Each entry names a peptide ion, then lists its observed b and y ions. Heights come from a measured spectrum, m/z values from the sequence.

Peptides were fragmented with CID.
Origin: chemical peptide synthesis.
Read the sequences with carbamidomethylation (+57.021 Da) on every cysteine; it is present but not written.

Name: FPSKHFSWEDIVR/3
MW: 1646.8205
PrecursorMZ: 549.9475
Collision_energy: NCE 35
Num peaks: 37
175.119 5 y1
194.139 1 y3²⁺
245.128 10 b2
251.653 1 y4²⁺
274.187 8 y2
299.161 4 b5²⁺
316.174 2 y5²⁺
332.160 2 b3
372.695 12 b6²⁺
387.271 22 y3
409.214 7 y6²⁺
416.211 25 b7²⁺
452.730 2 y7²⁺
460.255 6 b4
502.298 54 y4
509.251 16 b8²⁺
526.264 10 y8²⁺
573.772 14 b9²⁺
594.793 30 y9²⁺
597.314 6 b5
631.285 64 b10²⁺
631.341 64 y5
658.841 10 y10²⁺
687.828 6 b11²⁺
702.357 100 y11²⁺
737.362 9 b12²⁺
744.383 6 b6
750.883 99 y12²⁺
817.420 37 y6
831.415 6 b7
904.452 20 y7
1017.494 3 b8
1051.521 6 y8
1188.580 5 y9
1261.564 1 b10
1374.648 1 b11
1403.707 1 y11

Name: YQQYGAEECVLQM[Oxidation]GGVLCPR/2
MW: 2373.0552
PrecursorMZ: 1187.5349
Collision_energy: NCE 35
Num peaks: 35
420.188 8 b3
432.202 70 y3
545.286 48 y4
583.251 9 b4
623.326 3 y11²⁺
640.273 1 b5
644.355 17 y5
701.376 18 y6
703.341 2 y12²⁺
711.310 7 b6
758.398 74 y7
840.352 15 b7
867.902 1 y15²⁺
896.413 2 y16²⁺
905.433 57 y8
969.395 27 b8
1033.492 100 y9
1041.974 6 y18²⁺
1129.426 9 b9
1146.576 68 y10
1228.494 16 b10
1245.644 15 y11
1341.578 30 b11
1405.675 29 y12
1469.637 19 b12
1534.717 19 y13
1616.672 12 b13
1663.760 16 y14
1673.693 3 b14
1730.715 3 b15
1734.797 4 y15
1791.819 11 y16
1829.783 13 b16
1942.867 17 b17
1954.882 3 y17

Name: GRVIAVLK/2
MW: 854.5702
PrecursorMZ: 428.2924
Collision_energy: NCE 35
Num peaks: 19
147.113 22 y1
213.645 1 b4²⁺
214.130 3 b2
215.655 1 y4²⁺
249.163 1 b5²⁺
260.197 26 y2
272.197 1 y5²⁺
298.698 3 b6²⁺
313.198 2 b3
355.240 1 b7²⁺
359.265 4 y3
399.782 1 y7²⁺
426.282 1 b4
430.302 2 y4
497.319 16 b5
543.386 3 y5
596.388 100 b6
642.455 8 y6
709.472 97 b7

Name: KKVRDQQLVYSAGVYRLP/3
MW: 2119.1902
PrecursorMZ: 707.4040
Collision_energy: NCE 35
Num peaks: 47
229.155 3 y2
257.197 3 b2
314.200 1 b5²⁺
324.197 2 y5²⁺
356.266 2 b3
378.230 2 b6²⁺
385.256 11 y3
388.227 3 y7²⁺
442.259 7 b7²⁺
498.801 24 b8²⁺
512.367 5 b4
513.274 9 y9²⁺
548.319 5 y4
548.335 5 b9²⁺
619.351 12 y11²⁺
627.394 28 b5
629.867 100 b10²⁺
647.388 35 y5
673.383 74 b11²⁺
683.380 27 y12²⁺
708.902 1 b12²⁺
737.412 41 b13²⁺
747.409 10 y13²⁺
755.452 8 b6
775.446 40 y7
786.946 75 b14²⁺
862.478 65 y8
868.478 27 b15²⁺
882.973 20 y15²⁺
883.511 20 b7
932.507 17 y16²⁺
946.529 16 b16²⁺
996.555 35 y17²⁺
996.595 35 b8
1003.071 58 b17²⁺
1025.542 64 y9
1095.663 9 b9
1124.610 10 y10
1237.694 5 y11
1258.727 2 b10
1345.759 1 b11
1365.753 1 y12
1416.796 1 b12
1473.817 1 b13
1493.811 1 y13
1572.886 1 b14
1735.949 1 b15

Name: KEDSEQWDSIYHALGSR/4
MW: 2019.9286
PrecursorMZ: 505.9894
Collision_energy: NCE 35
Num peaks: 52
160.090 1 y3²⁺
175.119 2 y1
187.090 3 b3²⁺
214.122 9 y6³⁺
216.632 1 y4²⁺
230.606 1 b4²⁺
252.150 1 y5²⁺
258.145 3 b2
262.151 2 y2
268.477 1 y7³⁺
295.127 11 b5²⁺
306.171 1 y8³⁺
319.172 6 y3
320.680 7 y6²⁺
335.182 4 y9³⁺
359.156 28 b6²⁺
373.172 9 b3
373.524 9 y10³⁺
402.212 46 y7²⁺
432.257 6 y4
435.551 53 y11³⁺
452.196 41 b7²⁺
458.754 19 y8²⁺
460.204 8 b4
478.237 41 y12³⁺
502.270 1 y9²⁺
503.294 1 y5
509.709 1 b8²⁺
521.251 2 y13³⁺
530.567 2 b13³⁺
553.225 9 b9²⁺
559.783 100 y10²⁺
568.262 5 b14³⁺
587.269 9 b15³⁺
588.604 4 y15³⁺
589.246 23 b5
609.767 13 b10²⁺
616.280 3 b16³⁺
640.353 5 y6
652.823 95 y11²⁺
691.299 2 b11²⁺
717.305 44 b6
759.828 2 b12²⁺
781.373 1 y13²⁺
795.347 6 b13²⁺
803.416 6 y7
880.400 1 b15²⁺
882.403 1 y15²⁺
903.384 2 b7
916.500 1 y8
1018.411 1 b8
1105.443 1 b9

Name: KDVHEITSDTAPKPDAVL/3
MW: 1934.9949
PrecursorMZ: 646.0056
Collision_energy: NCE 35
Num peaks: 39
231.170 1 y2
240.632 1 b4²⁺
244.129 1 b2
302.207 1 y3
305.153 1 b5²⁺
343.198 1 b3
361.695 1 b6²⁺
370.221 2 y7²⁺
405.740 1 y8²⁺
412.219 1 b7²⁺
417.234 1 y4
455.735 1 b8²⁺
456.263 1 y9²⁺
480.257 1 b4
513.249 2 b9²⁺
514.287 2 y5
557.293 1 y11²⁺
563.772 5 b10²⁺
599.291 39 b11²⁺
609.299 2 b5
711.865 1 b13²⁺
722.383 1 b6
728.880 1 y14²⁺
739.435 18 y7
797.410 1 y15²⁺
810.472 2 y8
817.905 1 b15²⁺
823.431 1 b7
846.944 1 y16²⁺
853.423 39 b16²⁺
902.957 100 b17²⁺
911.520 2 y9
1025.490 1 b9
1026.547 1 y10
1113.579 1 y11
1126.537 1 b10
1197.575 2 b11
1214.626 1 y12
1294.627 1 b12

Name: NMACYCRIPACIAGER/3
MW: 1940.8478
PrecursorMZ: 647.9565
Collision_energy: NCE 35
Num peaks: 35
246.091 6 b2
273.156 1 y5²⁺
304.162 1 y2
317.128 5 b3
353.171 1 y6²⁺
361.183 3 y3
432.220 5 y4
437.216 16 y8²⁺
477.158 3 b4
478.680 6 b7²⁺
535.222 20 b8²⁺
545.304 4 y5
571.809 6 y10²⁺
619.267 4 b10²⁺
640.222 10 b5
651.824 1 y11²⁺
699.283 5 b11²⁺
705.335 4 y6
733.356 22 y12²⁺
755.825 4 b12²⁺
776.372 3 y7
791.343 4 b13²⁺
800.252 2 b6
813.371 43 y13²⁺
819.854 1 b14²⁺
848.889 100 y14²⁺
873.425 28 y8
914.410 1 y15²⁺
956.354 1 b7
986.509 1 y9
1069.438 7 b8
1142.610 1 y10
1166.490 1 b9
1237.527 1 b10
1397.558 1 b11

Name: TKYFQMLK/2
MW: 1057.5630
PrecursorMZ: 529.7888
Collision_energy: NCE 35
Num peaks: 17
230.150 15 b2
260.152 2 y4²⁺
260.197 2 y2
391.237 3 y3
393.213 8 b3
400.194 1 b6²⁺
415.217 1 y6²⁺
456.736 1 b7²⁺
479.265 6 y7²⁺
519.296 3 y4
540.282 2 b4
666.364 22 y5
668.340 1 b5
799.381 3 b6
829.428 100 y6
912.465 9 b7
957.523 1 y7

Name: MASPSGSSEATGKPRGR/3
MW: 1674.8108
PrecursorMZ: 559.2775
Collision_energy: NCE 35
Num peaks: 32
175.119 3 y1
203.085 5 b2
232.140 2 y2
243.151 1 y4²⁺
290.117 9 b3
307.198 1 y5²⁺
335.709 1 y6²⁺
386.233 1 y7²⁺
387.170 1 b4
388.242 1 y3
421.751 2 y8²⁺
474.202 19 b5
486.273 100 y9²⁺
531.223 5 b6
573.305 3 y11²⁺
596.269 5 b13²⁺
601.815 6 y12²⁺
613.389 3 y5
618.255 1 b7
644.796 1 b14²⁺
645.331 8 y13²⁺
670.411 1 y6
693.858 90 y14²⁺
705.287 1 b8
737.374 73 y15²⁺
771.458 1 y7
772.892 28 y16²⁺
834.330 1 b9
842.495 1 y8
905.367 1 b10
971.538 1 y9
1386.708 1 y14

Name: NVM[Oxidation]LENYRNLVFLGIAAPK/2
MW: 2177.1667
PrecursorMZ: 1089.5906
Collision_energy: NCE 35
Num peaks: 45
315.203 3 y3
361.154 3 b3
386.240 14 y4
458.287 2 y9²⁺
474.238 5 b4
499.324 6 y5
556.345 39 y6
575.769 5 b9²⁺
603.281 4 b5
632.311 30 b10²⁺
669.429 19 y7
681.845 22 b11²⁺
717.324 12 b6
731.432 5 y13²⁺
755.380 27 b12²⁺
788.454 26 y14²⁺
811.922 18 b13²⁺
816.498 50 y8
840.432 70 b14²⁺
880.387 5 b7
896.974 20 b15²⁺
909.517 10 y16²⁺
915.566 21 y9
932.493 31 b16²⁺
968.011 25 b17²⁺
983.035 12 y17²⁺
1016.538 11 b18²⁺
1028.650 12 y10
1032.569 9 y18²⁺
1036.488 25 b8
1142.693 9 y11
1150.531 12 b9
1263.615 29 b10
1298.794 25 y12
1362.683 69 b11
1461.858 9 y13
1509.752 34 b12
1575.901 8 y14
1622.836 38 b13
1679.857 11 b14
1704.943 2 y15
1792.941 27 b15
1818.027 2 y16
1863.979 27 b16
1935.016 100 b17

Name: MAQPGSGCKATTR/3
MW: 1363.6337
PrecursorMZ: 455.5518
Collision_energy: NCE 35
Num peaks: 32
138.587 1 y2²⁺
175.119 4 y1
189.111 1 y3²⁺
203.085 5 b2
224.629 1 y4²⁺
276.167 1 y2
288.677 1 y5²⁺
331.143 9 b3
368.692 1 y6²⁺
377.214 1 y3
397.203 1 y7²⁺
428.196 1 b4
440.719 1 y8²⁺
459.202 1 b9²⁺
469.230 3 y9²⁺
485.218 1 b5
494.721 1 b10²⁺
517.756 100 y10²⁺
545.244 1 b11²⁺
572.250 1 b6
576.346 1 y5
581.785 15 y11²⁺
595.768 1 b12²⁺
617.304 28 y12²⁺
629.271 1 b7
736.377 1 y6
789.302 1 b8
793.398 1 y7
880.431 1 y8
917.397 1 b9
937.452 1 y9
1034.505 1 y10

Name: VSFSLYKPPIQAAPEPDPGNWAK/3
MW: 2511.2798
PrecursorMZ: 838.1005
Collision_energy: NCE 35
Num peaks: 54
288.150 1 y5²⁺
334.176 1 b3
394.190 1 y7²⁺
404.229 1 y3
413.229 1 b7²⁺
421.208 2 b4
442.717 2 y8²⁺
507.238 3 y9²⁺
510.282 1 b9²⁺
518.272 1 y4
534.292 7 b5
555.764 50 y10²⁺
591.283 5 y11²⁺
626.801 1 y12²⁺
630.853 4 b11²⁺
666.372 19 b12²⁺
672.346 18 y6
690.831 3 y13²⁺
697.356 10 b6
701.890 50 b13²⁺
750.417 3 b14²⁺
787.373 3 y7
814.938 9 b15²⁺
825.451 9 b7
844.426 1 y16²⁺
863.464 1 b16²⁺
884.426 27 y8
908.473 10 y17²⁺
920.978 5 b17²⁺
922.503 1 b8
969.504 1 b18²⁺
990.005 35 y18²⁺
998.015 1 b19²⁺
1013.469 3 y9
1019.556 1 b9
1046.547 7 y19²⁺
1055.036 3 b20²⁺
1090.063 9 y20²⁺
1110.521 100 y10
1132.640 4 b10
1148.076 3 b21²⁺
1163.597 2 y21²⁺
1181.559 3 y11
1183.594 2 b22²⁺
1252.596 2 y12
1260.699 2 b11
1331.736 3 b12
1380.654 1 y13
1402.773 20 b13
1493.738 1 y14
1590.791 1 y15
1628.868 1 b15
1687.844 1 y16
1840.948 1 b17